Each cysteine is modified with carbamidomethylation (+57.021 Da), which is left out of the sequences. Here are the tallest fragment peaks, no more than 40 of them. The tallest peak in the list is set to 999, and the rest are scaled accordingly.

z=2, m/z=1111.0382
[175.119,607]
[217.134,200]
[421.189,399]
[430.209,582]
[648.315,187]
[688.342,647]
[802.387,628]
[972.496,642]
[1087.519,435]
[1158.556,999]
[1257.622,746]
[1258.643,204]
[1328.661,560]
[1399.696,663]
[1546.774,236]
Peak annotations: {"1158.556": "y(11)", "1257.622": "y(12)", "1399.696": "y(14)", "688.342": "y(6)", "972.496": "y(9)", "802.387": "y(7)", "175.119": "y(1)", "430.209": "internal PFGQ", "1328.661": "y(13)", "1087.519": "y(10)", "421.189": "y(3)", "1546.774": "y(15)", "1258.643": "y(12) isotope", "648.315": "internal PFGQFA"}
Candidates, best first: {"ASSPFGQFAAVADAVNPAVMDR": "almost certain"}
Mods: none
Monoisotopic mass: 2220.0634 Da
Share of listed intensity explained: 97%
Bond coverage: 11 of 21
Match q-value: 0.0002
Protein's organism: Mycobacterium tuberculosis
Neutral mass: 2220.062 Da
Order not shown by the fragments: A1-Q7, A14-V15, P17-V19, M20-D21

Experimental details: Derived from Mycobacterium tuberculosis TBR27. Recorded for this sample: material: inner membrane domain fraction; medium: Middlebrook 7H9 with OADC. Protease for the digest: trypsin. For these measurements the instrument was Q Exactive.